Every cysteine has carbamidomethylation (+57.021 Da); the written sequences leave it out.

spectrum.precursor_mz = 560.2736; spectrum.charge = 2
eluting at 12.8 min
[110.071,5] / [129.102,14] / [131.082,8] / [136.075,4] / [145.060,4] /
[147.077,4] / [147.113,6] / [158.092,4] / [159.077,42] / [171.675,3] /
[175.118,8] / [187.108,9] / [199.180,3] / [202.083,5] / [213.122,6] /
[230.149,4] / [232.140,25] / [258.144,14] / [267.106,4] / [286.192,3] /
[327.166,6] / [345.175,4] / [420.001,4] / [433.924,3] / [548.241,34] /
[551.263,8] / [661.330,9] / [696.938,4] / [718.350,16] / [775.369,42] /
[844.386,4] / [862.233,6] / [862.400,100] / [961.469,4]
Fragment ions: a2 (131.082), int SG (145.060), y1-NH3 (158.092), b2 (159.077), y1 (175.118), int VS (187.108), int SN (202.083), a3 (230.149), y2 (232.140), b3 (258.144), b4-H2O (327.166), b4 (345.175), y5 (548.241), parent-H2O^2+ (551.263), y6 (661.330), y7 (718.350), y8 (775.369), y9-H2O (844.386), y9 (862.400), y10 (961.469)
Best match: TGVSGGISNDGR (0.99)
Modified residues: none
Matched intensity: 83%
Backbone bonds with an ion: 8 of 11
Cleavage: one end was not made by the enzyme
Residues the ladder does not order: T1-G2, S8-D10

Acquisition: Protein cleavage by trypsin. The measurements used Q Exactive HF as the mass spectrometer and HCD for fragmentation.